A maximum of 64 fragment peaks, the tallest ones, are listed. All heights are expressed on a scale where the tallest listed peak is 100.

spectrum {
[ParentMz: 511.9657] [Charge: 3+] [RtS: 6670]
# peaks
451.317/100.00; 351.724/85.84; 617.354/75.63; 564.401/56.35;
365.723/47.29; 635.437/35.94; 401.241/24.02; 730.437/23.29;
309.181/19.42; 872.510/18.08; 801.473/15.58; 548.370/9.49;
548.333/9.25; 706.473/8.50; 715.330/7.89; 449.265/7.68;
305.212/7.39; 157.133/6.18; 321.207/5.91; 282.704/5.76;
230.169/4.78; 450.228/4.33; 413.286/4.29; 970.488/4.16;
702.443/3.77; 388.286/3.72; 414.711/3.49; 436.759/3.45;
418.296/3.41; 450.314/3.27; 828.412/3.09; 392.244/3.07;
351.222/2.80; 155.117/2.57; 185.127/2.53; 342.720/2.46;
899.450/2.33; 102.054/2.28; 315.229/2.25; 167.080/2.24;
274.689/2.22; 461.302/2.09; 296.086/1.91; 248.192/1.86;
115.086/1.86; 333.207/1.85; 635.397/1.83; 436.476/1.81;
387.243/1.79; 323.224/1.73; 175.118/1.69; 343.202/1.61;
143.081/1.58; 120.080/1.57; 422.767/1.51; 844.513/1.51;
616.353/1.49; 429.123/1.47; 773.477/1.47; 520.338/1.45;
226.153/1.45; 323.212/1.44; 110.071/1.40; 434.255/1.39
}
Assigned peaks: [(451.317, "y1 +K(+304.21)"), (564.401, "y2 +L"), (282.704, "y2 2+"), (635.437, "y3 +A"), (706.473, "y4 +A"), (392.244, "b1 +(+304.21)-S"), (449.265, "b2 +G"), (548.333, "b3 +V"), (715.330, "b4 +S(+79.97)"), (828.412, "b5 +L"), (899.450, "b6 +A"), (970.488, "b7 +A"), (617.354, "b4-H3PO4"), (730.437, "b5-H3PO4"), (801.473, "b6-H3PO4"), (872.510, "b7-H3PO4"), (520.338, "a3"), (115.086, "AA-CO internal"), (143.081, "AA internal"), (157.133, "LA-CO internal"), (185.127, "LA internal"), (305.212, "intact tag")]
Best match: (+304.21)-SGVS(+79.97)LAALK(+304.21) (very high)
PTMs: a TMTpro tag on the N-terminus, phosphorylation on S4 and a TMTpro tag on K9
Formula: C53[13C]14H119N12[15N]4O21P
Mass error: -4.7 ppm
Matched intensity: 59%
Bond coverage: 8 of 8

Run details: Sample details: fraction: 5. Protease used: trypsin. The fragmentation method was HCD.